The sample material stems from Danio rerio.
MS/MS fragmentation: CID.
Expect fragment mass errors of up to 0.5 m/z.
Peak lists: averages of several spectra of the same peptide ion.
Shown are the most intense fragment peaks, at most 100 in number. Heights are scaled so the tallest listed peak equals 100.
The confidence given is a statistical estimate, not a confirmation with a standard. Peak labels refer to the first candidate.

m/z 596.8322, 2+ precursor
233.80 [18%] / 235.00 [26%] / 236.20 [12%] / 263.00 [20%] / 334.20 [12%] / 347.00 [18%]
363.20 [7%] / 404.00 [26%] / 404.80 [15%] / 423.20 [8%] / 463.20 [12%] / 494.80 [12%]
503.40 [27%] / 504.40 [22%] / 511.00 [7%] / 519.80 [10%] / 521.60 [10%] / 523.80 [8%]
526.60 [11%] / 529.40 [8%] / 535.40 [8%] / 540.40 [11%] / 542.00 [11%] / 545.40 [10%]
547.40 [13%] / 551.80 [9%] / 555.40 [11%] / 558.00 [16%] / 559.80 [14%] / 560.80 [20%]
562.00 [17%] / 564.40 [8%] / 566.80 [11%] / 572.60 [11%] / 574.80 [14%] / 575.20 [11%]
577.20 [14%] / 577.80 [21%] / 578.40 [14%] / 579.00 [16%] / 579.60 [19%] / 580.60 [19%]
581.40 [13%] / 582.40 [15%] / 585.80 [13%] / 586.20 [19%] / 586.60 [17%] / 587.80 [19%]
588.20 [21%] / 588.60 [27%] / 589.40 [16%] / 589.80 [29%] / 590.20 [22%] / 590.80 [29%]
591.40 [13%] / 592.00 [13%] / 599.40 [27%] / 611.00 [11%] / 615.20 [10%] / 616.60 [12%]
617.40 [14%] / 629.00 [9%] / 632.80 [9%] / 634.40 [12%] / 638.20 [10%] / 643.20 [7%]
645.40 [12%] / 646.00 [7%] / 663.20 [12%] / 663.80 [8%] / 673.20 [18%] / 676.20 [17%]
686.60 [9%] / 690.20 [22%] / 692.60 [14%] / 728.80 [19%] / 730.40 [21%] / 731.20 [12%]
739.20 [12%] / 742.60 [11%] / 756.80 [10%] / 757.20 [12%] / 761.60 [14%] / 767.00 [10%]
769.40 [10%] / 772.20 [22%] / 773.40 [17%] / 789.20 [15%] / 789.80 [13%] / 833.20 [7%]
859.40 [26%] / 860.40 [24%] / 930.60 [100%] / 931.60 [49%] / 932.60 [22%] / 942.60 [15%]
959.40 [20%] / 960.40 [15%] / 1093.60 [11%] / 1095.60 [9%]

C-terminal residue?
Residue: lysine (K).

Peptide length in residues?
It has 11 residues.

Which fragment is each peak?
235.00 a2, 263.00 b2, 334.20 b3, 463.20 b4, 547.40 y10²⁺, 577.20 b5, 587.80 prec-H2O²⁺, 673.20 b6-NH3, 690.20 b6, 730.40 y7, 859.40 y8, 930.60 y9, 931.60 y9 isotope, 959.40 b9, 960.40 b9 isotope, 1093.60 y10

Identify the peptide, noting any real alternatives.
VYAENIVGLSK
Confidence in the match: very high, 99%